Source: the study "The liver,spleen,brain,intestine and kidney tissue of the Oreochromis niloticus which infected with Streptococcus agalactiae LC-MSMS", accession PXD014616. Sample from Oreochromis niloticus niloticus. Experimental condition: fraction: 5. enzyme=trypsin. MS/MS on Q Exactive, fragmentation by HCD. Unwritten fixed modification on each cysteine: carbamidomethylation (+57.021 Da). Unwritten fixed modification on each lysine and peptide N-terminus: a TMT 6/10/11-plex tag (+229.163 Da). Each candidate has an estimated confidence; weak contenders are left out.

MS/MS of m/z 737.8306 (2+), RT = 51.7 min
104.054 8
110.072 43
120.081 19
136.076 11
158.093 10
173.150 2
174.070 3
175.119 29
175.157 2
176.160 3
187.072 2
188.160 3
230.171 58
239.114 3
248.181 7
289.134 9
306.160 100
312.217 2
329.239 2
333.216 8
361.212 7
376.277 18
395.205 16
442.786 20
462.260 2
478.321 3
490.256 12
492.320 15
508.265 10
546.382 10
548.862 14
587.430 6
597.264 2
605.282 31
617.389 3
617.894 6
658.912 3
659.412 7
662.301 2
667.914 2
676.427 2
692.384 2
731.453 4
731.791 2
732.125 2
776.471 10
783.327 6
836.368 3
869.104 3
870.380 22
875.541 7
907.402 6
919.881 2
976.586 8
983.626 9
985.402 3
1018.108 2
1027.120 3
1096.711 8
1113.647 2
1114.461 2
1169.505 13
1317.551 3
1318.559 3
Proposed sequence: MEN(+0.98)GSSAFDMR
Reliability: 99%
Modified residues: deamidation on N3
Calculated monoisotopic mass: 1473.6431 Da
Precursor error: +2.4 ppm
Intensity explained: 54%
Bond coverage: 8 of 10
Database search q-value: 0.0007
From protein: CCAAT enhancer binding protein beta (CEBPB, I3KZ92)
Precursor neutral mass: 1473.647 Da
Order not shown by the fragments: F8-D9
Annotated peaks:
104.054 8 Imm-M
110.072 43 ?
120.081 19 Imm-F
136.076 11 ?
158.093 10 y1-NH3
173.150 2 ?
174.070 3 ?
175.119 29 y1
175.157 2 ?
176.160 3 ?
187.072 2 ?
188.160 3 ?
230.171 58 cleaved tag
239.114 3 ?
248.181 7 ?
289.134 9 y2-NH3
306.160 100 y2
312.217 2 ?
329.239 2 ?
333.216 8 a1
361.212 7 b1
376.277 18 ?
395.205 16 ?
442.786 20 ?
462.260 2 a2
478.321 3 ?
490.256 12 b2
492.320 15 ?
508.265 10 ?
546.382 10 ?
548.862 14 ?
587.430 6 ?
597.264 2 ?
605.282 31 b3
617.389 3 ?
617.894 6 ?
658.912 3 ?
659.412 7 ?
662.301 2 b4
667.914 2 ?
676.427 2 ?
692.384 2 ?
731.453 4 ?
731.791 2 ?
732.125 2 ?
776.471 10 ?
783.327 6 ?
836.368 3 b6
869.104 3 ?
870.380 22 y8
875.541 7 ?
907.402 6 b7
919.881 2 ?
976.586 8 ?
983.626 9 ?
985.402 3 y9
1018.108 2 ?
1027.120 3 ?
1096.711 8 ?
1113.647 2 ?
1114.461 2 y10
1169.505 13 b9
1317.551 3 ?
1318.559 3 ?